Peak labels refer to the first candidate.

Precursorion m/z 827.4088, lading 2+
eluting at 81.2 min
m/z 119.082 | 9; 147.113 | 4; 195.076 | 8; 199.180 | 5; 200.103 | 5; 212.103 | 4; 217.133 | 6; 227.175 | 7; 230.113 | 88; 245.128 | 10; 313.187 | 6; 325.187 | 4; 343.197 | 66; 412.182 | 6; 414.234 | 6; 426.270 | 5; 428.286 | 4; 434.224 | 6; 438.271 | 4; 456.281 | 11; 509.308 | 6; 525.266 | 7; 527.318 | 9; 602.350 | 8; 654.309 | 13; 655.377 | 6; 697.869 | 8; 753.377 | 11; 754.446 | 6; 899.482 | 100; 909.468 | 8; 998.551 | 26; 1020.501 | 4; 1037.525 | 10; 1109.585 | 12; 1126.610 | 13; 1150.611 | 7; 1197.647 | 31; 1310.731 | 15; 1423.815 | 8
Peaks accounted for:
147.113 y1
434.224 y4
909.468 y8
1037.525 y9
1150.611 y10
697.869 y12^2
1020.501 y9-NH3
Proposed peptide: DGSPFIQAQYLGETK - 0.90
PTMs: none
Formula: C74H112N18O25
Matched intensity: 8%
Bonds covered: 6 of 14
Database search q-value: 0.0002
Source protein: non-chaperonin molecular chaperone ATPase (A0A0F7ST05)
Position in protein: 102-116
Measured neutral mass: 1652.803 Da
Further peaks fit a co-eluting peptide: TQLLAQVPAENLEVK/2 at m/z 826.96, with b2 230.113, b3 343.197, b4 456.281, b5 527.318, y5 602.350, b6 655.377, b7 754.446, y8 899.482, y9 998.551, y10 1126.610, y11 1197.647, y12 1310.731, y13 1423.815

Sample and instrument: Organism of origin: Phaffia rhodozyma. Proteolysis was carried out with trypsin. The fragmentation method was HCD, and the measurements were made on Q Exactive HF-X.